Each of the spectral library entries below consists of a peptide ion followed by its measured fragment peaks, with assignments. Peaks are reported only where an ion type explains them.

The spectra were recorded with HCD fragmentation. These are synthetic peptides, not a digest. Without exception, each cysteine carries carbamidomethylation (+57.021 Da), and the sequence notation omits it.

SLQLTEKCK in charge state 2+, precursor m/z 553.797
101.071 22 immonium Q
129.102 68 y1-18
130.087 14 y1-17
147.113 17 y1
173.128 100 a2
201.123 20 b2
214.155 6 int. LQ-28
240.134 12 int. EK-18
242.149 9 int. LQ
258.145 7 int. EK
289.133 7 y2-18
307.143 28 y2
329.181 12 b3
359.193 6 int. TEK
435.239 15 y3
444.734 13 y7-18(2+)
445.228 24 y7-17(2+)
564.284 9 y4
665.328 25 y5
778.411 29 y6
889.447 18 y7-17
906.469 9 y7
Match probability: 0.99